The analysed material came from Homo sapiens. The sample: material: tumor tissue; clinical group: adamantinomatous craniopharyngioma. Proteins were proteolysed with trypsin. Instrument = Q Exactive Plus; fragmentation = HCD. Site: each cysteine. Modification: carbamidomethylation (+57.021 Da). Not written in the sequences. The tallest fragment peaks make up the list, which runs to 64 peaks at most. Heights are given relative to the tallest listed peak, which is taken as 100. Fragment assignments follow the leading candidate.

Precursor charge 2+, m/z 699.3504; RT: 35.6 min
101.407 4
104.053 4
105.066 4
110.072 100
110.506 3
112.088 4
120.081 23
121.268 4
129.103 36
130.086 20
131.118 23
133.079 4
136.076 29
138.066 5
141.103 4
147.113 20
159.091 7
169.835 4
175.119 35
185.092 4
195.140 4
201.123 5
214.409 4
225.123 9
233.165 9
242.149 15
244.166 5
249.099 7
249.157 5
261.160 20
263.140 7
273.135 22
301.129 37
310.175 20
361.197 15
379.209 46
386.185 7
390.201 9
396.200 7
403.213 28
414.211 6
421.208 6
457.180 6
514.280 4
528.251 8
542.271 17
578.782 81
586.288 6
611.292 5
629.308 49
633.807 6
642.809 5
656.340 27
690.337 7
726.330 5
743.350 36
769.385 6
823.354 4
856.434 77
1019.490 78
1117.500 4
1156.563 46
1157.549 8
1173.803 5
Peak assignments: 104.053 M immonium; 110.072 H immonium; 112.088 R-NH3 immonium; 136.076 Y immonium; 175.119 y1; 225.123 b2-NH3; 242.149 b2; 273.135 internal-HY-CO; 301.129 internal-HY; 361.197 b3-H2O; 379.209 b3; 386.185 y3-NH3; 403.213 y3; 414.211 internal-HYI; 514.280 a4; 542.271 b4; 578.782 y9++; 611.292 y5-H2O; 629.308 y5; 633.807 y10-H2O++; 642.809 y10++; 726.330 y6-NH3; 743.350 y6; 856.434 y7; 1019.490 y8; 1156.563 y9
Peptide candidates: {"LQHYINPEPMR": 0.99}
Chemical formula: C62H96N18O17S
Calculated mass: 1396.6922 Da
Precursor error: -4.2 ppm
Explained intensity: 68%
Bond coverage: 8 of 10
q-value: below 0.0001
Protein: GPI-N-acetylgalactosamine transferase PGAP4 (PGAP4, Q9BRR3)
Order not shown by the fragments: P7-E8, P9-M10